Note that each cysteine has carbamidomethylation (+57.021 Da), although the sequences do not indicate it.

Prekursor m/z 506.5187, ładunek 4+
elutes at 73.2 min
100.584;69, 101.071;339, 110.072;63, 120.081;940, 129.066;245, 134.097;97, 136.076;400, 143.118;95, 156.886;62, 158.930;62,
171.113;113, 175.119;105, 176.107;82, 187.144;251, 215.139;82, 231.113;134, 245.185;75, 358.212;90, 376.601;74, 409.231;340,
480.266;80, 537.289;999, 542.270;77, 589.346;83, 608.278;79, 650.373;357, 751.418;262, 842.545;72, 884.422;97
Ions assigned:
- 175.119: y1+ +R
- 409.231: y3+ +PH
- 480.266: y4+ +A
- 537.289: y5+ +G
- 650.373: y6+ +L
- 751.418: y7+ +T
- 129.066: b2+ +GA
- 542.270: b5+ +YIH
- 101.071: a2+
- 143.118: int. GL-CO
- 171.113: int. GL
- 187.144: int. TL-CO
- 215.139: int. TL
- 110.072: immonium H
- 120.081: immonium F
- 136.076: immonium Y
Top candidate: GAYIHALDNGLFTLGAPHR
Match probability: 0.90
Alternatives: none found
PTMs: none | Error: +1.1 ppm | Share of listed intensity explained: 82% | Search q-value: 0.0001 | Species: Mus musculus | Neutral mass: 2022.046 Da | Order not fixed by the main ion series: G1-A2, Y3-H5, A6-F12, P17-H18

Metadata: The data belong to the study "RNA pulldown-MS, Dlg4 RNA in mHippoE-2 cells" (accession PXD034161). The sample was taken from Mus musculus. Conditions of this sample: strain: mHippoE-2; material: hippocampal cell line lysate; extract: RNA pulldown, streptavidin-agarose, biotin elution. The peptides result from digestion with trypsin. The mass spectrometer was Q Exactive HF.